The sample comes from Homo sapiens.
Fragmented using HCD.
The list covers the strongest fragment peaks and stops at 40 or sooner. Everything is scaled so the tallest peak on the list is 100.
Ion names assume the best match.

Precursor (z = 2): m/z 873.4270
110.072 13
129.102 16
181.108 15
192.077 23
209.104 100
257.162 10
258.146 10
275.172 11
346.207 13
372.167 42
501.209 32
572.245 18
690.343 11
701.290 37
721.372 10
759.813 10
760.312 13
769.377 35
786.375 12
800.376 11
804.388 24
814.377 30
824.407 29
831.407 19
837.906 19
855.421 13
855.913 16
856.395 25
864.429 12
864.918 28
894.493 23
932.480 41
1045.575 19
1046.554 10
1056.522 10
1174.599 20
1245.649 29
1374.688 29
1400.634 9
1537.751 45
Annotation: 110.072 (Imm-H); 129.102 (y1-H2O); 181.108 (a2); 209.104 (b2); 257.162 (y2-H2O); 258.146 (y2-NH3); 275.172 (y2); 346.207 (y3); 372.167 (b3); 501.209 (b4); 572.245 (b5); 690.343 (y6); 701.290 (b6); 769.377 (y13^2+); 786.375 (y7-H2O); 800.376 (b14^2+); 804.388 (y7); 814.377 (b7); 837.906 (y14^2+); 864.429 (precursor-H2O^2+); 864.918 (precursor-NH3^2+); 932.480 (y8); 1045.575 (y9); 1056.522 (b9); 1174.599 (y10); 1245.649 (y11); 1374.688 (y12); 1400.634 (b12); 1537.751 (y13)
Call: AHYEAEIKNSQEAQK
Confidence: almost certain, 99%
PTMs: none | Precursor error: +0.8 ppm | Explained intensity: 79% | Cleavages seen: 12 of 14 | Protein match: Glomulin (GLMN, Q92990) | Protein positions: 518-532 | Species: Homo sapiens | Residues the ladder does not order: S10-E12